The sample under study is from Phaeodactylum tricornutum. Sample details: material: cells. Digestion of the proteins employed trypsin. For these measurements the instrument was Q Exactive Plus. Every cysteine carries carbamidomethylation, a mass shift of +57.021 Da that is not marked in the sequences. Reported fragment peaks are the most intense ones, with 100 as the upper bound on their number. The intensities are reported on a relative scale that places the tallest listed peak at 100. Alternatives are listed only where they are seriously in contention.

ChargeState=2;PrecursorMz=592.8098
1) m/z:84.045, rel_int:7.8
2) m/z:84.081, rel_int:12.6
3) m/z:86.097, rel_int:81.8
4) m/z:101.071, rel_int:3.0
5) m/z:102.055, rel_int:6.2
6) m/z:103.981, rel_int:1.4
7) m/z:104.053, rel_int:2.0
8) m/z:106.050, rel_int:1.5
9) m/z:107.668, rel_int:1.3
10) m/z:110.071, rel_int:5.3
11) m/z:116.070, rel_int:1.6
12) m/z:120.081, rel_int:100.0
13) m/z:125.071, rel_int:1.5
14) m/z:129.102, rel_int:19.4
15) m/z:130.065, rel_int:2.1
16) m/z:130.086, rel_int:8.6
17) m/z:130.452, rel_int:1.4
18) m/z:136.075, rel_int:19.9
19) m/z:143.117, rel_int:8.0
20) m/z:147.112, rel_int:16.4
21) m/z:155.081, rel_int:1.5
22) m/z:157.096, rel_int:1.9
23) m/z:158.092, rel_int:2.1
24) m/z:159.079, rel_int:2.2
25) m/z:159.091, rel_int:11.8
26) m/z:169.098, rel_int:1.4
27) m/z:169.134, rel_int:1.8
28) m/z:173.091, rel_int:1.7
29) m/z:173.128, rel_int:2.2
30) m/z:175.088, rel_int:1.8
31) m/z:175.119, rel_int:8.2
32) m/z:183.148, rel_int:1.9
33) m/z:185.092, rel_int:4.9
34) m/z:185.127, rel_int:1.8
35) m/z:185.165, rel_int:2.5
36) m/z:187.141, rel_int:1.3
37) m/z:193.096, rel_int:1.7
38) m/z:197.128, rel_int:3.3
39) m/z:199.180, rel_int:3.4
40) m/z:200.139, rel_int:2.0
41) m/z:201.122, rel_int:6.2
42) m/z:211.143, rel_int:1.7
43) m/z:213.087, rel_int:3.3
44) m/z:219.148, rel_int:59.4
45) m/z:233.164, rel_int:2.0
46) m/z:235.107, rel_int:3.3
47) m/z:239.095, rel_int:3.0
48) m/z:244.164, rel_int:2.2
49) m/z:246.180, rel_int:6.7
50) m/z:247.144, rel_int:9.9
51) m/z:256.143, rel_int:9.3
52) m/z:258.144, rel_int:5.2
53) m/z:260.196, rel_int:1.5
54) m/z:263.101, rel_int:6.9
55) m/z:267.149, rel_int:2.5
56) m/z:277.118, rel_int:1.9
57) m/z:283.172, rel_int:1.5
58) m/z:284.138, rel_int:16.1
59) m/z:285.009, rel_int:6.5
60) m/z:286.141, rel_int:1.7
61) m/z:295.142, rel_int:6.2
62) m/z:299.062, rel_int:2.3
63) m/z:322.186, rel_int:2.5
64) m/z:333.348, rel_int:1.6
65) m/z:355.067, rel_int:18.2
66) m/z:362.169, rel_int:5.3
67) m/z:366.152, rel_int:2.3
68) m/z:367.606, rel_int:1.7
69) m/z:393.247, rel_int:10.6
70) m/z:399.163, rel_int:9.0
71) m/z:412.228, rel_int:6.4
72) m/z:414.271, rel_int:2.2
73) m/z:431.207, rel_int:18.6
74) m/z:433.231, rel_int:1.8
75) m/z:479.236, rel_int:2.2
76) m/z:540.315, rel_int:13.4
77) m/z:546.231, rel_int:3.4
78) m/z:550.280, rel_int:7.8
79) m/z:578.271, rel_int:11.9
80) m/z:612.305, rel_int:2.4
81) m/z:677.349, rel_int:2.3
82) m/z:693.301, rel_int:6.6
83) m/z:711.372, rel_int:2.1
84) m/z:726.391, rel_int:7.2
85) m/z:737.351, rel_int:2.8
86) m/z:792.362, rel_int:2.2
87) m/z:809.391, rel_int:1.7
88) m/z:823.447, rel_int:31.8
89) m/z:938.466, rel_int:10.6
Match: VFDPWFFVK
Confidence: 0.99
Formula: C63H81N11O12 | Precursor error: -1.3 ppm | Share of listed intensity explained: 60% | Bond coverage: 7 of 8 | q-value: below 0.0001 | Taxon: Phaeodactylum tricornutum | Precursor neutral mass: 1183.605 Da
Ion assignments:
84.081 → Imm-K-NH3
120.081 → Imm-F
129.102 → y(1)-H2O
130.086 → y(1)-NH3
147.112 → y(1)
159.091 → Imm-W
185.092 → internal-DP-CO
213.087 → internal-DP
219.148 → a(2)
235.107 → internal-FD-CO
246.180 → y(2)
247.144 → b(2)
256.143 → internal-PW-CO
263.101 → internal-FD
267.149 → internal-FF-CO
284.138 → internal-PW
295.142 → internal-FF
362.169 → b(3)
393.247 → y(3)
399.163 → internal-DPW
412.228 → y(6) 2+
431.207 → internal-PWF
540.315 → y(4)
546.231 → internal-FDPW
578.271 → internal-PWFF
726.391 → y(5)
792.362 → b(6)
823.447 → y(6)
938.466 → y(7)